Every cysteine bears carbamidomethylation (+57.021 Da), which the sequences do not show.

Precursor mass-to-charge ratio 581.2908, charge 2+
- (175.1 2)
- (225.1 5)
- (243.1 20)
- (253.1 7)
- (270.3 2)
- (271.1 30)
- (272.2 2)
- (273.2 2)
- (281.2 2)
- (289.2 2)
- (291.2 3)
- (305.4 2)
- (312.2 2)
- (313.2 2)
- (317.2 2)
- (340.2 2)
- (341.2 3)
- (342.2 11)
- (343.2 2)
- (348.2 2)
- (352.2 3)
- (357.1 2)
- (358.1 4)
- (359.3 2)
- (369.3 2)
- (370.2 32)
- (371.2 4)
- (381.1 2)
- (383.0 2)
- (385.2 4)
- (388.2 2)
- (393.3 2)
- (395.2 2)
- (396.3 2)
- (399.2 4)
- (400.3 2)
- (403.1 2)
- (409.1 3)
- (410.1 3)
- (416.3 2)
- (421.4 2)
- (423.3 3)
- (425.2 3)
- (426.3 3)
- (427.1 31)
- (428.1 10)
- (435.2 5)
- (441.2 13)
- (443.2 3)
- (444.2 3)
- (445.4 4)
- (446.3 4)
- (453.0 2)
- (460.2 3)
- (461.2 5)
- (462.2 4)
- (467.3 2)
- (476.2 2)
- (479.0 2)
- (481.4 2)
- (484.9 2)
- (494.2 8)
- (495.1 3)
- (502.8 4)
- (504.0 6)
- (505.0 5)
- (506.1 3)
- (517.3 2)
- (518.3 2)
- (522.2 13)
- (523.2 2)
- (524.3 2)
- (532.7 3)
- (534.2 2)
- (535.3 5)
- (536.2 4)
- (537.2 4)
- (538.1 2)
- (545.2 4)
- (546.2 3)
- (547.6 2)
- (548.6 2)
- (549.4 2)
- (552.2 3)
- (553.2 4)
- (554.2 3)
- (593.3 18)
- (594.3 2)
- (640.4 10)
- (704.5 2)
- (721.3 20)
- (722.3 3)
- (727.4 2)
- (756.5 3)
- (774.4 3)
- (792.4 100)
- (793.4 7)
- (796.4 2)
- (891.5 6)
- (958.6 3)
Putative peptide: [Acetyl]-DLVAQASSGSGK (confidence 0.85)
Mods: acetylation on the N-terminus; Calculated monoisotopic mass: 1160.5673 Da; Precursor mass error: -0.2 ppm; Bonds covered: 8 of 11; Source protein: Probable eukaryotic initiation factor 4A (TCDM_08391, V5ASE8); Residues: 62-73; Neutral mass: 1160.567 Da; Residues the ladder does not order: D1-L2, S10-K12
Marked peaks:
* 291.2 = y3 +SGK
* 348.2 = y4 +G
* 435.2 = y5 +S
* 522.2 = y6 +S
* 593.3 = y7 +A
* 721.3 = y8 +Q
* 792.4 = y9 +A
* 891.5 = y10 +V
* 271.1 = b2 +[Acetyl]-DL
* 370.2 = b3 +V
* 441.2 = b4 +A
* 640.4 = b6 +QA
* 727.4 = b7 +S
* 273.2 = y3-H2O
* 774.4 = y9-H2O
* 253.1 = b2-H2O
* 352.2 = b3-H2O
* 423.3 = b4-H2O
* 552.2 = b5-NH3
* 243.1 = a2
* 342.2 = a3
* 371.2 = b3 M+1
* 523.2 = y6 M+1
* 594.3 = y7 M+1
* 722.3 = y8 M+1
* 793.4 = y9 M+1

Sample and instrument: The sample derives from Trypanosoma cruzi Dm28c. The sample: strain: Dm28c; treatment: pull-down bait TceIF4AIII. Protein cleavage by trypsin. MS instrument: LTQ Orbitrap XL ETD. Fragment tolerance: 0.5 m/z.